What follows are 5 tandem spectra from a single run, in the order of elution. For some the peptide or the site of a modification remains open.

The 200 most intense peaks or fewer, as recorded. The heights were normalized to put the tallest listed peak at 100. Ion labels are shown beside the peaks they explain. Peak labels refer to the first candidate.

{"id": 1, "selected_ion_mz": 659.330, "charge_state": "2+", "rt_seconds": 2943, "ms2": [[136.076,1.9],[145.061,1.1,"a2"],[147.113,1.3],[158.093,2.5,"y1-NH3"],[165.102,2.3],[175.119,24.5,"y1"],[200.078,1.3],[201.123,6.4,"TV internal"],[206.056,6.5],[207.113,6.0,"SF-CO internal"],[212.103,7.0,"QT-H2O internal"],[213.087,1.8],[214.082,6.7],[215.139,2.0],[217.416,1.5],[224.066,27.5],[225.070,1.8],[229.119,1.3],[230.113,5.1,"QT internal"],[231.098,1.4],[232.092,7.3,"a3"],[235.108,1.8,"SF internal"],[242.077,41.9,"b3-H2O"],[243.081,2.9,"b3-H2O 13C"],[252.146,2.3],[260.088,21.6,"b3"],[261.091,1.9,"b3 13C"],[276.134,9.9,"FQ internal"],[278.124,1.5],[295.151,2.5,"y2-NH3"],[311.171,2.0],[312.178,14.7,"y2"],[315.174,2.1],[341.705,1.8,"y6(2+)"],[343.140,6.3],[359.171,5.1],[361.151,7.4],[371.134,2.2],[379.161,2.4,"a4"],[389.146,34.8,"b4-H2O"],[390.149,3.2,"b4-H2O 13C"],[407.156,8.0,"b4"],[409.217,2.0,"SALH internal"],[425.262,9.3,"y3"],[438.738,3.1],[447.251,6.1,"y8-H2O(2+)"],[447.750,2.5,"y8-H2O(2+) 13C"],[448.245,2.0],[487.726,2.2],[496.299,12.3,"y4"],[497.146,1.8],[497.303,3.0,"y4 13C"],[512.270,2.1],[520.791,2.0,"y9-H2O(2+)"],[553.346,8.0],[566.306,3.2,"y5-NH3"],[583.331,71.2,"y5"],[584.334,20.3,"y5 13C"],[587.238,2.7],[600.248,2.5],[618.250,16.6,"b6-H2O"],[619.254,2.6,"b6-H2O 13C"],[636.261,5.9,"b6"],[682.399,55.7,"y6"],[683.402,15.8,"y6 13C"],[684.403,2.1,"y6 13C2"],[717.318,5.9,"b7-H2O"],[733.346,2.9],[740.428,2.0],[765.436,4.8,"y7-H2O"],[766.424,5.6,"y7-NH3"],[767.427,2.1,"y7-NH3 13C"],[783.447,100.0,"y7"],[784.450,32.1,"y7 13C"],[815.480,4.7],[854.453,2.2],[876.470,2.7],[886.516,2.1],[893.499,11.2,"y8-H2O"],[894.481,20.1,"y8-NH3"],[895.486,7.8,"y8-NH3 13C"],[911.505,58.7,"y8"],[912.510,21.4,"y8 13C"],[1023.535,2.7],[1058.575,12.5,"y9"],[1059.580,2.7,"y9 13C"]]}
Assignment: [Formyl]-GSSFQTVSALHR
Probability correct: 0.65
Other contenders: GSS[Formyl]FQTVSALHR, probability 0.20

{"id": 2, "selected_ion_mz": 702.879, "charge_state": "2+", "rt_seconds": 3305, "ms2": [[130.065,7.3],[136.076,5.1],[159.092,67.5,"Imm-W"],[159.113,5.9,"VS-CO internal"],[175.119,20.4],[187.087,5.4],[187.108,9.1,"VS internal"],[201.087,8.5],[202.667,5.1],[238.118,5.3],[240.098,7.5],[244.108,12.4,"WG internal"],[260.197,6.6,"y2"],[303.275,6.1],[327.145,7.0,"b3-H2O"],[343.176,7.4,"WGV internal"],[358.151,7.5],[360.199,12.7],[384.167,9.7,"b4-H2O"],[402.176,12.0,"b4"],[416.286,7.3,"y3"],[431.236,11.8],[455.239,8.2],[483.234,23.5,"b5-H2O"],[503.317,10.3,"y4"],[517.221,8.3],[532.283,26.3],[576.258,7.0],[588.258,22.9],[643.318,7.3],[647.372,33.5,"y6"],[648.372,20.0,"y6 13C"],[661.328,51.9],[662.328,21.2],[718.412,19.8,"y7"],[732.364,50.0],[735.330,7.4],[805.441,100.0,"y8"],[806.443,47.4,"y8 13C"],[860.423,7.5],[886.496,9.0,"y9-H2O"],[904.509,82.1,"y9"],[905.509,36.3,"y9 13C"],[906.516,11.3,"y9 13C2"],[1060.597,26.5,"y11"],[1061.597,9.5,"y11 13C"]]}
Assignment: GTWGVVSAGSSK[Formyl]LK
Probability correct: 0.90
Other contenders: -
Order not fixed by the main ion series: G1-W3, G9-S10, L13-K14

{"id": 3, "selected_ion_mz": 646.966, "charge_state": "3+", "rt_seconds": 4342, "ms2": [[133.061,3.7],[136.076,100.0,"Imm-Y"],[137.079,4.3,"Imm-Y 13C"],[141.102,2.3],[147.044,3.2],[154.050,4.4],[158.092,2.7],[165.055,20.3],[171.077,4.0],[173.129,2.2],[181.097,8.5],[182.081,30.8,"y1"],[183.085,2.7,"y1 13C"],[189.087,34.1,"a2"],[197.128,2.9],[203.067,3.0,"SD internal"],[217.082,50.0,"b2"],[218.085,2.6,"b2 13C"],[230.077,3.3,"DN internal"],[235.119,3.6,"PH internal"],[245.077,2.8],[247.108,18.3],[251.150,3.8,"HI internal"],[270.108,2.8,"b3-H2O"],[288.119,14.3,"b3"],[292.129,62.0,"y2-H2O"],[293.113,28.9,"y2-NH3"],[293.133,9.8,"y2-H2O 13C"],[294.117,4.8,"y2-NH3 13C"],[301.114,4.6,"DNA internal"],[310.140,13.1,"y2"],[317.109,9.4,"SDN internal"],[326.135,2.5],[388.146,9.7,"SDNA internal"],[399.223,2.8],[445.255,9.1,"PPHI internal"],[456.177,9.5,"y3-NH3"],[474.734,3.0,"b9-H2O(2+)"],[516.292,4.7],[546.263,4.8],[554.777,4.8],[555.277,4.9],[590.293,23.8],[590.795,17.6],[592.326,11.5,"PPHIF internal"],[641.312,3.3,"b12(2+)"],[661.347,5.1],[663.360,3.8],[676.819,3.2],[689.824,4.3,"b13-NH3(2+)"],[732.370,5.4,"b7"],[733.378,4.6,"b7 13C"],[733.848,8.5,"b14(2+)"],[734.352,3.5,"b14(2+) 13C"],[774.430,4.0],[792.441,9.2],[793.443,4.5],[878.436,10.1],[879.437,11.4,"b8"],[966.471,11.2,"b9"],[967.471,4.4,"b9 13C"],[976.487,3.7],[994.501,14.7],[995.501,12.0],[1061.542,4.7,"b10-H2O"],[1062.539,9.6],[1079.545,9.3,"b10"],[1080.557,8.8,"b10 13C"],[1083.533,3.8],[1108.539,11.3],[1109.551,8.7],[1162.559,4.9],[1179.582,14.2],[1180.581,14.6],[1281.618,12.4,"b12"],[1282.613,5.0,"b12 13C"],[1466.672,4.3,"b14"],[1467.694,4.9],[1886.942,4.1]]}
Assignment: SEAPPHIFSISDNAYQY
Probability correct: 0.99
Other contenders: -
Order not fixed by the main ion series: S1-E2, P4-I7, S11-D12, N13-A14

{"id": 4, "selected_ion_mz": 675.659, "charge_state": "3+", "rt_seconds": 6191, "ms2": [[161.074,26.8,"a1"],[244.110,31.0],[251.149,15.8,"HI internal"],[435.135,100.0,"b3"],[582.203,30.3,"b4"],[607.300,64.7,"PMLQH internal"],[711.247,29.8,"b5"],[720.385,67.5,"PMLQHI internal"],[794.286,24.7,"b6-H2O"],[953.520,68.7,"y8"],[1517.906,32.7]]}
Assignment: [Carbamidomethyl]-MMDFETFLPMLQHISK
Probability correct: 0.40
Other contenders: other, probability 0.60

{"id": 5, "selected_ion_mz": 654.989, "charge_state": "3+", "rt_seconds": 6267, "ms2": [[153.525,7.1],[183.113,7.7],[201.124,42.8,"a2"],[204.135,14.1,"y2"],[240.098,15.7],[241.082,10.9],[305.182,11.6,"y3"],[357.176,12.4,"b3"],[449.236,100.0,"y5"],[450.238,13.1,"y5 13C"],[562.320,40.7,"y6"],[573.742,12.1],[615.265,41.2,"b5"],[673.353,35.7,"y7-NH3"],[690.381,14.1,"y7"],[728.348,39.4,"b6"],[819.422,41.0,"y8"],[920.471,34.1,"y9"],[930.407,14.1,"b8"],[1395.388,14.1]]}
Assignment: N[Deamidated]LQEEISDLTEQLGSTGK
Probability correct: 0.95
Other contenders: -
Order not fixed by the main ion series: N1-Q3, S7-D8, G14-S15, G17-K18

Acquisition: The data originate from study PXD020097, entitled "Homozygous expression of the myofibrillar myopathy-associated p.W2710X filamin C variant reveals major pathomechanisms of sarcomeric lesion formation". The material is from Mus musculus. The study examines homozygous knock-in mice carrying the myofibrillar myopathy-associated filamin C p.W2711X truncation to uncover mechanisms of sarcomeric lesion formation. Type I and type II fibers were laser-microdissected from soleus muscle of homozygous and wild-type mice and compared by label-free spectral-counting proteomics. Laser microdissection of type I and II soleus fiber sarcoplasm; formic acid lysis, reduction/alkylation, tryptic digestion; ~200 ng peptides on UltiMate 3000 nano LC coupled to Q Exactive, label-free DDA; Mascot search, spectral counting. Sample details: material: soleus muscle fiber sarcoplasm, laser-microdissected; extract: tryptic digest. For digestion, trypsin was used. Spectra were acquired on Q Exactive.